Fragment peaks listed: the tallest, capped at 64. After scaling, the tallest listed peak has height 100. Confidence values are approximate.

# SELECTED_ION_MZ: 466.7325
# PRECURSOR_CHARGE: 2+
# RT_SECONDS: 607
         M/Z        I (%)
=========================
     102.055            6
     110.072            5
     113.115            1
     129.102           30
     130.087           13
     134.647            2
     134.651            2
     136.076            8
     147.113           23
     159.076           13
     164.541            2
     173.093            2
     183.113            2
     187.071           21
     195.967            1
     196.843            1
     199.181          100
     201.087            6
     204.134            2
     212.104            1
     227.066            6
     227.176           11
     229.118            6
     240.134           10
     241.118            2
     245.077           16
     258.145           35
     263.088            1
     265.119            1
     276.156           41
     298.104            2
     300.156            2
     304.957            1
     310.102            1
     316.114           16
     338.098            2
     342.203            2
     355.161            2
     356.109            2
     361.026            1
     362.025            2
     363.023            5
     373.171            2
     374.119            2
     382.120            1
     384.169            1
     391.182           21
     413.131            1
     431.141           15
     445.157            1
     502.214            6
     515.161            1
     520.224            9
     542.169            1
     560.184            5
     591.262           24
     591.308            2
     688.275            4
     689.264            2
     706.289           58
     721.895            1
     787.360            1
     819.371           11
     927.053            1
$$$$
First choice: LIDAEDEK [almost certain]
Mods: none | Monoisotopic mass: 931.4498 Da | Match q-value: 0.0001 | Protein: Rab GTPase-activating protein 1 (Rabgap1, A2AWA9) | Measured neutral mass: 931.450 Da | Residues the ladder does not order: none
Peak assignments:
ion	m/z
a2	199.18
y6	706.29
y2	276.16
y2-H2O	258.15
y1-H2O	129.10
y5	591.26
y1	147.11
y3	391.18
internal DA	187.07
internal DAE	316.11
internal ED	245.08
internal DAED	431.14
y1-NH3	130.09
internal DA-CO	159.08
y7	819.37
b2	227.18
y4	520.22
internal ED-H2O	227.07
internal ID	229.12
E immonium	102.06
y4-H2O	502.21
internal AE	201.09
y6-H2O	688.28
internal EDE	374.12
internal DAE-H2O	298.10
internal EDE-H2O	356.11
y6-NH3	689.26
b3	342.20
internal AE-CO	173.09
internal IDA	300.16
y3-H2O	373.17
internal AEDE	445.16

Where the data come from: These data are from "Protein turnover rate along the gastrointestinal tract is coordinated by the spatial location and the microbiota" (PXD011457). The biological material was derived from Mus musculus. Recorded for this sample: fraction: SAX fraction pH 3. Enzyme used for proteolysis: trypsin. How were the ions fragmented? By HCD.